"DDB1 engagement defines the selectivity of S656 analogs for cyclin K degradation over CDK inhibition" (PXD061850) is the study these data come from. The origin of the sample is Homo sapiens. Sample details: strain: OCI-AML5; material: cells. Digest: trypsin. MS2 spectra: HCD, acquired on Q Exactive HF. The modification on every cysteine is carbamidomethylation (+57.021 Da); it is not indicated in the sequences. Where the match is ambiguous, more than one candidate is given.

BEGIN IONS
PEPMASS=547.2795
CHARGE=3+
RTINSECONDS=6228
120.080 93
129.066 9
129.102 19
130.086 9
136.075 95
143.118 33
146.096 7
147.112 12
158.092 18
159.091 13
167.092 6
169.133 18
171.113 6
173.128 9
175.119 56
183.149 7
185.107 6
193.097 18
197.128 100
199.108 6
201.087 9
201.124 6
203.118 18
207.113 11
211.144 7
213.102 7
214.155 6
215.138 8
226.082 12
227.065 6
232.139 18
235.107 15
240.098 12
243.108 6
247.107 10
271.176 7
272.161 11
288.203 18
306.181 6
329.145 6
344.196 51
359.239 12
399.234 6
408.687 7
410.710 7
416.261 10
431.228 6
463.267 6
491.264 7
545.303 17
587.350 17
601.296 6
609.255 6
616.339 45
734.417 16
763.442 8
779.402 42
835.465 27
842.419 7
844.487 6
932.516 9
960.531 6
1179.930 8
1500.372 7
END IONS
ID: [+26.0157]-IGFFNQQYAEQLR
ID confidence: probable
Mods: an acetaldehyde adduct on the N-terminus | Calculated monoisotopic mass: 1638.8154 Da | Precursor error: +0.7 ppm | Share of listed intensity explained: 59% | Protein: ATP-binding cassette sub-family F member 1 (ABCF1, Q8NE71) | Residues: 690-702 | Stretches of unproven order: I1-G2, N5-Q7
Annotated peaks:
120.080  immonium F
136.075  immonium Y
158.092  y1-17
169.133  a2
175.119  y1
197.128  b2
201.087  internal AE
207.113  internal YA-28
235.107  internal YA
243.108  internal NQ
271.176  y2-17
288.203  y2
329.145  internal AEQ
344.196  b3
399.234  y3-17
416.261  y3
463.267  a4
491.264  b4
545.303  y4
616.339  y5
779.402  y6